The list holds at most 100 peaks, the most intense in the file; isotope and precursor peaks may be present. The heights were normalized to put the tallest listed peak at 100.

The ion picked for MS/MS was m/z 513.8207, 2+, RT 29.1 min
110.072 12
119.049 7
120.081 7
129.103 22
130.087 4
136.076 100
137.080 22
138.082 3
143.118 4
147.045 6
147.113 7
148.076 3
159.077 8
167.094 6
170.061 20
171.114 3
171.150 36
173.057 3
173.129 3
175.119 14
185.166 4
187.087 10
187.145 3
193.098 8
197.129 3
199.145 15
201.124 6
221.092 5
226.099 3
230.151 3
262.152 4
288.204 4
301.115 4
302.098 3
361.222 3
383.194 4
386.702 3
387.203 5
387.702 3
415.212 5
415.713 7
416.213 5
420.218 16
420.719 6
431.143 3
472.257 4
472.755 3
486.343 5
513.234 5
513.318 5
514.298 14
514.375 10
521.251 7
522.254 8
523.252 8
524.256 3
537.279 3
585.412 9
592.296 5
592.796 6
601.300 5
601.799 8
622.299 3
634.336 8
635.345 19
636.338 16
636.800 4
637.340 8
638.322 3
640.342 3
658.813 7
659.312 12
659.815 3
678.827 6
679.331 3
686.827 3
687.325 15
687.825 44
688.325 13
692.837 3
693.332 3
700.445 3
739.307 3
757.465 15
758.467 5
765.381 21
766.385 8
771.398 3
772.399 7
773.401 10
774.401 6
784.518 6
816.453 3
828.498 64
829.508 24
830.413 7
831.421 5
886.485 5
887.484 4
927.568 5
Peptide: VVAGDVVVIR
Match confidence: 0.99
Modifications: none; Precursor mass error: +3.4 ppm; Cleavages seen: 8 of 9; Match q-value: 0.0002; Residues whose order the peaks leave open: none
Peak annotations: a2 at 171.150 | y1 at 175.119 | b2 at 199.145 | y2 at 288.204 | y4 at 486.343 | y5 at 585.412 | y6 at 700.445 | y7 at 757.465 | y7 M+1 at 758.467 | y8 at 828.498 | y8 M+1 at 829.508 | y9 at 927.568

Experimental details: Peptides were produced with trypsin as the protease. Note that the data were acquired on Orbitrap Fusion Lumos with HCD fragmentation.